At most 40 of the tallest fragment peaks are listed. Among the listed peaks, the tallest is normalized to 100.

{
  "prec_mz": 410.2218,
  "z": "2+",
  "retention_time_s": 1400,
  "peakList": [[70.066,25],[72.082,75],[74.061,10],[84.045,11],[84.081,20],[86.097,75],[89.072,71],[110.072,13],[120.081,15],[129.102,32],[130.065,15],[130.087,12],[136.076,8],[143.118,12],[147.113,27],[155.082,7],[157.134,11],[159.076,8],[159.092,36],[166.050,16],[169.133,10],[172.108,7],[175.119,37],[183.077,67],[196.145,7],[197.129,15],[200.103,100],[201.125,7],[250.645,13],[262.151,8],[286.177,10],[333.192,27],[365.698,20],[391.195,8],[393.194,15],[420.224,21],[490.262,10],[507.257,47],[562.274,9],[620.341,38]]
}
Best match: AQISSWK (0.99)
Theoretical neutral mass: 818.4287 Da
Precursor error: +0.5 ppm
Bonds covered: 5 of 6
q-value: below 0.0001
From protein: Branched-chain-amino-acid aminotransferase (ilvE, Q0RDJ5)
Protein positions: 131-137
Taxon: Frankia alni
Residues the ladder does not order: A1-Q2
Fragment assignments: 200.10 is b(2); 86.10 is immonium L/I; 183.08 is b(2)-NH3; 507.26 is y(4); 620.34 is y(5); 159.09 is immonium W; 129.10 is y(1)-H2O; 147.11 is y(1); 333.19 is y(2); 420.22 is y(3); 365.70 is y(6)-H2O++; 84.08 is immonium K-NH3; 130.09 is y(1)-NH3; 84.05 is immonium Q-NH3; 172.11 is a(2); 201.13 is internal-IS

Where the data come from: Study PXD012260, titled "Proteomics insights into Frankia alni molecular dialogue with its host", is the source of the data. Species: Frankia alni ACN14a. Sample conditions: strain: ACN14a. Proteins were proteolysed with trypsin. Instrument for these spectra: Q Exactive.